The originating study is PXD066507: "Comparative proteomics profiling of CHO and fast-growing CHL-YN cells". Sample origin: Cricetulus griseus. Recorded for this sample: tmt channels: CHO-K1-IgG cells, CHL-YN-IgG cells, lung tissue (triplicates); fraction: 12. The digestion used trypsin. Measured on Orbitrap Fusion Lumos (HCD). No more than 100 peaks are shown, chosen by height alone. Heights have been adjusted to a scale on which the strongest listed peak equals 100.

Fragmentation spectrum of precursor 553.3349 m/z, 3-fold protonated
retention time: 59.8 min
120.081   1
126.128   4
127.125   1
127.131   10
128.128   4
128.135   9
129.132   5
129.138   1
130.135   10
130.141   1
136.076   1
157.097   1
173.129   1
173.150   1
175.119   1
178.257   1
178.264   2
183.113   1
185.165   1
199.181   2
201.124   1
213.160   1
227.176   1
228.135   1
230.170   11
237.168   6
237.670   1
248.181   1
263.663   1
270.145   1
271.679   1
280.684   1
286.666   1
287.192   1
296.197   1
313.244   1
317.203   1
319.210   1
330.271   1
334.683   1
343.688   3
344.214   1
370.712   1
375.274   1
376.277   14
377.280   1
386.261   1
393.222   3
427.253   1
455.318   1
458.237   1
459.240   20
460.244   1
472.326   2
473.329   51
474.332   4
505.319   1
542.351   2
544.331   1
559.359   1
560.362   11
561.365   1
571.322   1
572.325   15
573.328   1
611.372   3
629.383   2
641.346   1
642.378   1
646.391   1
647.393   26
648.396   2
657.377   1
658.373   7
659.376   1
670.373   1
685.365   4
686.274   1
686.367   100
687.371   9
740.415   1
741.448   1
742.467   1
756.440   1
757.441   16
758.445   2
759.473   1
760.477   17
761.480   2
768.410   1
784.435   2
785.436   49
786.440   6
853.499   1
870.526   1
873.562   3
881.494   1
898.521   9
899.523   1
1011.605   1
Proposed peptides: {"[+229.1629]-GGDLNVILSSPK[+229.1629]": "99%"}
Modifications: a TMT 6/10/11-plex tag on the N-terminus and a TMT 6/10/11-plex tag on K12; Elemental formula: C68[13C]8H130N16[15N]2O22; Calculated monoisotopic mass: 1656.9816 Da; Error: +0.8 ppm; Intensity explained: 91%; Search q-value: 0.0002; Taxon: Cricetulus griseus; Order not shown by the fragments: none
Peak labels: 686.367 [b5] | 473.329 [y2] | 785.436 [b6] | 647.393 [y4] | 459.240 [b3] | 760.477 [y5] | 757.441 [a6] | 572.325 [b4] | 376.277 [y1] | 230.170 [cleaved tag] | 560.362 [y3] | 127.131 [reporter] | 130.135 [reporter] | 687.371 [b5 iso1] | 128.135 [reporter] | 898.521 [b7] | 658.373 [a5] | 237.168 [y2 2+] | 786.440 [b6 iso1] | 129.132 [reporter] | 126.128 [reporter] | 128.128 [reporter] | 474.332 [y2 iso1] | 873.562 [y6] | 648.396 [y4 iso1] | 542.351 [y3-H2O] | 761.480 [y5 iso1] | 758.445 [a6 iso1] | 199.181 [IL-CO internal] | 629.383 [y4-H2O] | 742.467 [y5-H2O] | 183.113 [LS-H2O internal] | 870.526 [a7] | 899.523 [b7 iso1] | 573.328 [b4 iso1] | 460.244 [b3 iso1] | 561.365 [y3 iso1] | 129.138 [reporter] | 227.176 [IL internal] | 127.125 [reporter] | 201.124 [LS internal] | 130.141 [reporter] | 377.280 [y1 iso1] | 659.376 [a5 iso1] | 768.410 [b6-NH3] | 544.331 [a4] | 280.684 [y3 2+] | 228.135 [LN internal] | 287.192 [b1] | 881.494 [b7-NH3] | 237.670 [y2 2+ iso1] | 185.165 [VI-CO internal] | 344.214 [b2] | 455.318 [y2-H2O] | 213.160 [VI internal] | 271.679 [y3-H2O 2+] | 173.129 [LS-CO internal] | 1011.605 [b8]